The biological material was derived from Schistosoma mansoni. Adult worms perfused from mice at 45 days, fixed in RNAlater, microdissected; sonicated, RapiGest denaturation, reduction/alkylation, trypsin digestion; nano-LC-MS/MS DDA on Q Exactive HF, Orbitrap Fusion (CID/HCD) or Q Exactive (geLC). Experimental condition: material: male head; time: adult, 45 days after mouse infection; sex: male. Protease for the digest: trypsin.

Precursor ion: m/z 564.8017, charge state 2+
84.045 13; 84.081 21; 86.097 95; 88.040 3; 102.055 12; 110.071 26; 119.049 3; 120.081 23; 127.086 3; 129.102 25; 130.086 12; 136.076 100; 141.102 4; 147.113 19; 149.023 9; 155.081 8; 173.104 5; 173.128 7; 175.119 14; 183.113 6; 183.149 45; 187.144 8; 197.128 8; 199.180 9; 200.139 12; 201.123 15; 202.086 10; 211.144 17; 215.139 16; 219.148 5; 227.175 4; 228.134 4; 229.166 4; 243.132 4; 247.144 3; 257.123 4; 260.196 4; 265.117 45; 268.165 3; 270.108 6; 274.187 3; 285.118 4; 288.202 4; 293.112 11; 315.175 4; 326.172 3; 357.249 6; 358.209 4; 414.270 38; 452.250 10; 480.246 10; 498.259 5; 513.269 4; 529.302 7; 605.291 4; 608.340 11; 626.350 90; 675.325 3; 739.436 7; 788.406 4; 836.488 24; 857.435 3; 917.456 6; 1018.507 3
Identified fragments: y(1) +K (147.113) | y(2) +L (260.196) | y(3) +P (357.249) | y(4) +G (414.270) | y(5) +D (529.302) | y(6) +P (626.350) | y(7) +L (739.436) | y(8) +P (836.488) | b(2) +YE (293.112) | y(1)-H2O (129.102) | y(1)-NH3 (130.086) | y(6)-H2O (608.340) | a(2) (265.117) | int GP-CO (127.086) | int GP (155.081) | int PL-CO (183.149) | int PL (211.144) | int GPL (268.165) | int PDG (270.108) | int LPD (326.172) | int PLPDG (480.246) | imm E-H2O (84.045) | imm K-NH3 (84.081) | imm L/I (86.097) | imm D (88.040) | imm E (102.055) | imm Y (136.076)
First choice: YEPLPDGPLK [confident]
Theoretical neutral mass: 1127.5863 Da | Precursor mass error: +2.3 ppm | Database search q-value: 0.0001 | From protein: CAAX prenyl protease (G4VC95) | Location: 236-245 | Organism: Schistosoma mansoni | Neutral mass: 1127.589 Da